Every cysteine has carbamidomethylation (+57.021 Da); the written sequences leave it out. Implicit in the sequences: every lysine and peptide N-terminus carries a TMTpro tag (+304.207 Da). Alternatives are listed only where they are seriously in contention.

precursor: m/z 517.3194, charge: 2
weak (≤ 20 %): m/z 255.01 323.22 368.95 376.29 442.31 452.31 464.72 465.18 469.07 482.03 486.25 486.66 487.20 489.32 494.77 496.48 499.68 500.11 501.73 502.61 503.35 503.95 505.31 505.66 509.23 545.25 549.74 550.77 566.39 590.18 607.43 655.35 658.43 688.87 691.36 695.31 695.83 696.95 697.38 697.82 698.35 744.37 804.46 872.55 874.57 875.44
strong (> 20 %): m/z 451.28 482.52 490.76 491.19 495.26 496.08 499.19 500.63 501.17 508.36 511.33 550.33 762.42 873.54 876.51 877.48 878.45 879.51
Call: ALTTAPR (0.90)
Elemental formula: C39[13C]7H81N11[15N]2O13 | Precursor mass error: -1.0 ppm | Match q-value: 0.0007 | Protein match: Uracil-DNA glycosylase (ung, A0A291Q3C2) | Protein's organism: Streptomyces formicae | Measured neutral mass: 1032.624 Da | Residues whose order the peaks leave open: P6-R7
Identified fragments: 545.25 y5, 658.43 y6, 376.29 b1, 489.32 b2, 691.36 b4, 762.42 b5, 744.37 b5-18, 508.36 p-18^2+

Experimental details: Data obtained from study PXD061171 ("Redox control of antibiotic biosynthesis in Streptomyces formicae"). The sample originates from Streptomyces formicae. The digestion used trypsin. These are CID spectra acquired on Orbitrap Eclipse. The fragment scans are low resolution (about ±0.5 m/z).